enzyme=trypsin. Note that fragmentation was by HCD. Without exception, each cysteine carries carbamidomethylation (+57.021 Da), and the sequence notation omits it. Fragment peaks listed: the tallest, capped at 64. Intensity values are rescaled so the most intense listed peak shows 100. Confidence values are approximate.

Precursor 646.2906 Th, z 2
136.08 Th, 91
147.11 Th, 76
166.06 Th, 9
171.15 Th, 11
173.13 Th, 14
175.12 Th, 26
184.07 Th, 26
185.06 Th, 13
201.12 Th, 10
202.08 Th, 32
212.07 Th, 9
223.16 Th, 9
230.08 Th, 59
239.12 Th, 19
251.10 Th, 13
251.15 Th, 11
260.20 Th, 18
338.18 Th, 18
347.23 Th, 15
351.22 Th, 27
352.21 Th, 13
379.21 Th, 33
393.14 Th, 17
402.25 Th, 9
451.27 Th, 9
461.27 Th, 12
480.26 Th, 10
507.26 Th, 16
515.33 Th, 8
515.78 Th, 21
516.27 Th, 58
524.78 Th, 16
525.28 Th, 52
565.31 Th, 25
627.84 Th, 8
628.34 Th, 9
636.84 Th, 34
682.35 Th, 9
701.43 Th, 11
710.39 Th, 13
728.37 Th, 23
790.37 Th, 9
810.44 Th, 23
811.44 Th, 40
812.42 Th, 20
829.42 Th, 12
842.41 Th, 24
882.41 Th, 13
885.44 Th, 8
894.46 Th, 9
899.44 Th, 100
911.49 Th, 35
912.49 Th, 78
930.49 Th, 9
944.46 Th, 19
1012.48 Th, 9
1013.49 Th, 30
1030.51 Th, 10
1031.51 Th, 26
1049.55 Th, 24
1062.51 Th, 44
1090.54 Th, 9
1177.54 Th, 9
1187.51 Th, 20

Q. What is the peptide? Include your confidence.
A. NDYGNYNIYR
Estimated confidence: 99%

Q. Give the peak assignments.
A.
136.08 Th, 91 immonium Y
147.11 Th, 76 ?
166.06 Th, 9 ?
171.15 Th, 11 ?
173.13 Th, 14 ?
175.12 Th, 26 y1
184.07 Th, 26 ?
185.06 Th, 13 ?
201.12 Th, 10 ?
202.08 Th, 32 a2
212.07 Th, 9 b2-H2O
223.16 Th, 9 ?
230.08 Th, 59 b2
239.12 Th, 19 ?
251.10 Th, 13 ?
251.15 Th, 11 ?
260.20 Th, 18 ?
338.18 Th, 18 y2
347.23 Th, 15 ?
351.22 Th, 27 ?
352.21 Th, 13 ?
379.21 Th, 33 ?
393.14 Th, 17 b3
402.25 Th, 9 ?
451.27 Th, 9 y3
461.27 Th, 12 ?
480.26 Th, 10 ?
507.26 Th, 16 ?
515.33 Th, 8 ?
515.78 Th, 21 ?
516.27 Th, 58 ?
524.78 Th, 16 ?
525.28 Th, 52 ?
565.31 Th, 25 y4
627.84 Th, 8 ?
628.34 Th, 9 ?
636.84 Th, 34 ?
682.35 Th, 9 ?
701.43 Th, 11 ?
710.39 Th, 13 ?
728.37 Th, 23 y5
790.37 Th, 9 ?
810.44 Th, 23 ?
811.44 Th, 40 ?
812.42 Th, 20 ?
829.42 Th, 12 ?
842.41 Th, 24 y6
882.41 Th, 13 y7-NH3
885.44 Th, 8 ?
894.46 Th, 9 ?
899.44 Th, 100 y7
911.49 Th, 35 ?
912.49 Th, 78 ?
930.49 Th, 9 ?
944.46 Th, 19 ?
1012.48 Th, 9 ?
1013.49 Th, 30 ?
1030.51 Th, 10 ?
1031.51 Th, 26 ?
1049.55 Th, 24 ?
1062.51 Th, 44 y8
1090.54 Th, 9 ?
1177.54 Th, 9 y9
1187.51 Th, 20 ?

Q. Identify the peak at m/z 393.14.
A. The peak at m/z 393.14 is assigned to b3, which represents the first 3 residues (NDY), charge 1+.